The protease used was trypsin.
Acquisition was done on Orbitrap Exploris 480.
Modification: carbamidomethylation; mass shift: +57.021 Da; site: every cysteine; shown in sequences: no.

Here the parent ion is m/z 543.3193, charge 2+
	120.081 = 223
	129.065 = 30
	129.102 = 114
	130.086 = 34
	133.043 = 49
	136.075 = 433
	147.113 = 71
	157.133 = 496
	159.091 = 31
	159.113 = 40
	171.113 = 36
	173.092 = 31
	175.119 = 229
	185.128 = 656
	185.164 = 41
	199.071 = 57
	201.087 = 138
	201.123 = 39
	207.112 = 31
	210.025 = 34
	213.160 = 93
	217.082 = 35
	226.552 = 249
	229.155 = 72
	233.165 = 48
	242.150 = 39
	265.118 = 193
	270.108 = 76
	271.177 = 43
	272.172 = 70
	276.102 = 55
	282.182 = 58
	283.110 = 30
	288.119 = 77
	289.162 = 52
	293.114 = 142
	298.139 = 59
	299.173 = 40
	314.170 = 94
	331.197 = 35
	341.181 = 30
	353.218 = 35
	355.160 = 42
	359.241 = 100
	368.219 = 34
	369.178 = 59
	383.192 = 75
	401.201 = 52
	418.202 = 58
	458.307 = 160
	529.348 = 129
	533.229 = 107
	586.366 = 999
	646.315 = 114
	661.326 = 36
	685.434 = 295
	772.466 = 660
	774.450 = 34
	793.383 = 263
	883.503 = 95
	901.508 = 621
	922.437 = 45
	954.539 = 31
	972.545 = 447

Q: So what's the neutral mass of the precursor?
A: Multiplying (m/z − 1.00728) by 2 gives a neutral mass of 1084.624 Da.

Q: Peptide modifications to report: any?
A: No, nothing to report.

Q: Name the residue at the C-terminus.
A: The residue is arginine (R).

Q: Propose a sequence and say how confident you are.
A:
- IAESVGAVAIR (prob. 99%)

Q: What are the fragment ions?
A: y1 = 175.119; y3 = 359.241; y4 = 458.307; y5 = 529.348; y6 = 586.366; y7 = 685.434; y8 = 772.466; y9 = 901.508; y10 = 972.545; b2 = 185.128; b3 = 314.170; b4 = 401.201; y2-NH3 = 271.177; y9-H2O = 883.503; y10-H2O = 954.539; b4-H2O = 383.192; a2 = 157.133; int. GA = 129.065; int. AV = 171.113; int. AE-CO = 173.092; int. ES-H2O = 199.071; int. AE = 201.087; int. ES = 217.082; int. AVA = 242.150; int. AES-H2O = 270.108; int. AES = 288.119; int. GAVA = 299.173
Probably mixed in: YEFIDENR/2 at m/z 543.25, with y2 = 289.162; b2 = 293.114; y3 = 418.202; y4 = 533.229; y5 = 646.315; y6 = 793.383